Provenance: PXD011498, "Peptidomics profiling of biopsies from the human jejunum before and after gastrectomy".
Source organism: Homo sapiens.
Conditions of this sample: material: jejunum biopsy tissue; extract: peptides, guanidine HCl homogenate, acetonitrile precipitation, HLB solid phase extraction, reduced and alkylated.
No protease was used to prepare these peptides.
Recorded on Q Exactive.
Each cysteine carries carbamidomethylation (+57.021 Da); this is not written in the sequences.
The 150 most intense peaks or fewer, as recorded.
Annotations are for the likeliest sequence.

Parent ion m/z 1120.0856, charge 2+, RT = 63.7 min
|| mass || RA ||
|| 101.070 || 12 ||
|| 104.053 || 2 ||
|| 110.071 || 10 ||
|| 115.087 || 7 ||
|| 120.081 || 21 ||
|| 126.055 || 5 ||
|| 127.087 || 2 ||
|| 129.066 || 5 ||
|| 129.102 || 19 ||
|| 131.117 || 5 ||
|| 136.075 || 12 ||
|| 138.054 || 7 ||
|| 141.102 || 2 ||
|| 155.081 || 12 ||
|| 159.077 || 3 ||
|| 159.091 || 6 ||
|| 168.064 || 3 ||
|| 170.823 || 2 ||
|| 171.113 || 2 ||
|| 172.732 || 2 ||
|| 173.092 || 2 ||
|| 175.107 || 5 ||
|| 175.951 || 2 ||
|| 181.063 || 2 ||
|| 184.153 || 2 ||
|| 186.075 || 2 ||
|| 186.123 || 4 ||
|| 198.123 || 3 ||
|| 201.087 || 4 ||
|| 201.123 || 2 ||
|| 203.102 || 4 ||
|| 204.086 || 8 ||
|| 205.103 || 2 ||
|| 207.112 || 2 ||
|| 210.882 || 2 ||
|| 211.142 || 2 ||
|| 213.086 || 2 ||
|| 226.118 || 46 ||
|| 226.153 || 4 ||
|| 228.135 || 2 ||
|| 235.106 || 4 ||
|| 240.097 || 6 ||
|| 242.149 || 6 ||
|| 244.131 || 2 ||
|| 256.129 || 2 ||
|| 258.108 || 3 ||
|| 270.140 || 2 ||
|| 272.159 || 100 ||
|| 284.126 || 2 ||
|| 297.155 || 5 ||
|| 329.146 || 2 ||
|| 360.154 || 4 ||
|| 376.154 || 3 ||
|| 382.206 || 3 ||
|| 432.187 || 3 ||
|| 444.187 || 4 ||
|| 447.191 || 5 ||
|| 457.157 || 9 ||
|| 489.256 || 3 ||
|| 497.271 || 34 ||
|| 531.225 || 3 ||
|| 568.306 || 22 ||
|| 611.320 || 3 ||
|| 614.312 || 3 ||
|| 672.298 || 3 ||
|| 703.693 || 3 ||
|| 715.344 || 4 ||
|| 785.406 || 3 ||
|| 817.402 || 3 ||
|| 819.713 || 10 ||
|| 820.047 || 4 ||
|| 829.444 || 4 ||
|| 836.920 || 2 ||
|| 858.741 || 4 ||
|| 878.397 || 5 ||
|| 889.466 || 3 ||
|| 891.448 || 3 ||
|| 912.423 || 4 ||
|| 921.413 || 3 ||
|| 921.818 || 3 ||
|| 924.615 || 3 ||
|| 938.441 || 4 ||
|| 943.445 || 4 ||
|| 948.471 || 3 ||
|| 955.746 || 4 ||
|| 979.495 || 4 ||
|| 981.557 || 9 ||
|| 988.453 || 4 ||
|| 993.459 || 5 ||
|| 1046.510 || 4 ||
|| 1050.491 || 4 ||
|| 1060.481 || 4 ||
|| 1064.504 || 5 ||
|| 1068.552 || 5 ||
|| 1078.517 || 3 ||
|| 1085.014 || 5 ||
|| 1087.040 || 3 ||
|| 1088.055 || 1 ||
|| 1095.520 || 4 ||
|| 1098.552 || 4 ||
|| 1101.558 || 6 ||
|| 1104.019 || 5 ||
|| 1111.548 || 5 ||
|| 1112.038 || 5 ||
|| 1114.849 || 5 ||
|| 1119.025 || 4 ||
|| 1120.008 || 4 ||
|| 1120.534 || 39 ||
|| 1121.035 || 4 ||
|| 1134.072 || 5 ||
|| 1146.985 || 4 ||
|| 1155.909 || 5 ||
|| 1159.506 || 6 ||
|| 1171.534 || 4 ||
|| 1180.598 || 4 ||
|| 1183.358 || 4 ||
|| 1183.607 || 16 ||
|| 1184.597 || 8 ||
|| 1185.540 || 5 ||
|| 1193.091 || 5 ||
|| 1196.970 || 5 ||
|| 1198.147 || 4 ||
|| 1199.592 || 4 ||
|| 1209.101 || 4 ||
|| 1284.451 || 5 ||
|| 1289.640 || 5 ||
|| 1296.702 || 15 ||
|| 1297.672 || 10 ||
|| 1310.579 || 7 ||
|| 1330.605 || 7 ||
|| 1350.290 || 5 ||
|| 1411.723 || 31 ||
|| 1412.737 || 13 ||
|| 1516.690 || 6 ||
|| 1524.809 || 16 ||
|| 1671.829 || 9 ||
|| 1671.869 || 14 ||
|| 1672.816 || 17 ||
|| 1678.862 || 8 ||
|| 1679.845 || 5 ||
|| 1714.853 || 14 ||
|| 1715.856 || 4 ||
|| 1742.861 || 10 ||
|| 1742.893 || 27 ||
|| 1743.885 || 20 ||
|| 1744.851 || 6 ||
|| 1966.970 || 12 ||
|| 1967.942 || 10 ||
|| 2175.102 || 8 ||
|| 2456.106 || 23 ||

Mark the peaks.
y(3) (272.159); y(5) (497.271); b(13) (1411.723); b(16) (1742.893); y(6) (568.306); b(16) iso1 (1743.885); b(11) (1183.607); b(14) (1524.809); b(12) (1296.702); b(15) (1671.869); b(13) iso1 (1412.737); a(2) (101.070); b(9) (981.557); imm W (159.091); int DLM(ox)A (447.191); b(2) (129.066); y(2) (175.107); int APQ (297.155); prec-NH3²⁺ (1111.548); y(7) (715.344); y(9) (943.445); int M(ox)APQ (444.187); y(4)-H2O (382.206); int DLM(ox) (376.154); b(3) (228.135); imm M (104.053)

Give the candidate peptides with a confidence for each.
1) AGVWLARNLSDIDLM(ox)APQPGV	99%

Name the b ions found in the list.
b2, b3, b9, b11, b12, b13, b14, b15 and b16.

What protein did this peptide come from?
Mitochondrial import receptor subunit TOM6 homolog (TOMM6, Q96B49), residues 54 to 74.

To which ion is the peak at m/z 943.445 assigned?
Peak m/z 943.445 -> y(9): the last 9 residues (DLMAPQPGV), charge 1+.

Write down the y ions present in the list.
y2, y3, y5, y6, y7 and y9.